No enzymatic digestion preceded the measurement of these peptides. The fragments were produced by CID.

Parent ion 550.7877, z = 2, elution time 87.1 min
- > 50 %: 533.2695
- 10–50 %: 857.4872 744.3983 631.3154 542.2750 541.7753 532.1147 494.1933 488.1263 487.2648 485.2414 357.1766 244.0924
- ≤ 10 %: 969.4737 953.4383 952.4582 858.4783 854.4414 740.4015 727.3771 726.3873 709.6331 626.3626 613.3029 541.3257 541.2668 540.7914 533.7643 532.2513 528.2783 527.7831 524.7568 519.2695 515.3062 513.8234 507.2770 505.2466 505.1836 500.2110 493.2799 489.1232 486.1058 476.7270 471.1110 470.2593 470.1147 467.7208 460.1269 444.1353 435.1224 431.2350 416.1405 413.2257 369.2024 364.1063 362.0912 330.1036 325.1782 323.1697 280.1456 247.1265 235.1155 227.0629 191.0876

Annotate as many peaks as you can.
y2 +DL 247.1265, y5 +RNN 631.3154, y6 +L 744.3983, y7 +L 857.4872, y8++ +Q 493.2799, b2 +DQ 244.0924, b3 +L 357.1766, b4 +L 470.2593, b5 +R 626.3626, b6 +N 740.4015, b7 +N 854.4414, b8 +D 969.4737, b8++ 485.2414, y5-H2O 613.3029, y6-H2O 726.3873, y6-NH3 727.3771, b2-NH3 227.0629, b8-NH3 952.4582, b8-NH3++ 476.7270, p-H2O++ 541.7753, p-NH3++ 542.2750

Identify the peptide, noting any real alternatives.
DQLLRNNDL
ID confidence: 0.99

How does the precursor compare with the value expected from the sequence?
m/z (calc) = 550.7884; error = -1.2 ppm.

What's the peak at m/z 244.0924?
Peak m/z 244.0924 -> b2: the first 2 residues (DQ), charge 1+.

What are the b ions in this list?
b2, b3, b4, b5, b6, b7 and b8.

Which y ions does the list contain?
y2, y5, y6, y7 and y8.